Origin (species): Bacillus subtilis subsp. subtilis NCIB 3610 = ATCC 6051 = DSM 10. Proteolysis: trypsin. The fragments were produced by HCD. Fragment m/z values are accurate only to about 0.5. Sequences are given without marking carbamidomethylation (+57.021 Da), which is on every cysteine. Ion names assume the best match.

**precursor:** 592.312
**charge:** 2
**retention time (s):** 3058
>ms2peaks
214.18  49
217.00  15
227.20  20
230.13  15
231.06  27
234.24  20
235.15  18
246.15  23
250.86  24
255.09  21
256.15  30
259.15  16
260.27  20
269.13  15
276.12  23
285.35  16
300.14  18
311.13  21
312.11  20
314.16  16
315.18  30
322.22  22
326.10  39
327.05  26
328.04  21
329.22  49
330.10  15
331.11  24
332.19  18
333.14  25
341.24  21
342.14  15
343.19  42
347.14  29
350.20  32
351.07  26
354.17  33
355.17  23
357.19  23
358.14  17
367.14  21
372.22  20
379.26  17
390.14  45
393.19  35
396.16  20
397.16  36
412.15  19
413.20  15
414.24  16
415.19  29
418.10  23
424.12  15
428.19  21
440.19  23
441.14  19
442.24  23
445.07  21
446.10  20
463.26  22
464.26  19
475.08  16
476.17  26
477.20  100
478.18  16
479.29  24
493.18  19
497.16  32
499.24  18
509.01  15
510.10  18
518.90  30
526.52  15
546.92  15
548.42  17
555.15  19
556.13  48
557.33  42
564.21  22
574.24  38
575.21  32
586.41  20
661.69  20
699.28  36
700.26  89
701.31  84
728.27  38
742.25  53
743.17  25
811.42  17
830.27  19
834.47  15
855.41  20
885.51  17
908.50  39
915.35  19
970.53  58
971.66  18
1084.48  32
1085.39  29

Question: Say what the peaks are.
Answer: 970.53 [y7], 742.25 [y5], 214.18 [b2], 329.22 [b3], 556.13 [y4], 393.19 [y3], 1084.48 [y8], 743.17 [y5 M+1], 442.24 [b4], 246.15 [y2], 311.13 [b3-H2O], 855.41 [y6], 971.66 [y7 M+1], 424.12 [b4-H2O]

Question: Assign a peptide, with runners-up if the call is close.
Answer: VNDLWYFVK
Confidence: 99%

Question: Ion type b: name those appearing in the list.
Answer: b2, b3 and b4.

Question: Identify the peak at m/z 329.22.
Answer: At m/z 329.22 the ion is b3, which denotes the first 3 residues (VND), charge 1+.

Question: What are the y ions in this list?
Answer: y2, y3, y4, y5, y6, y7 and y8.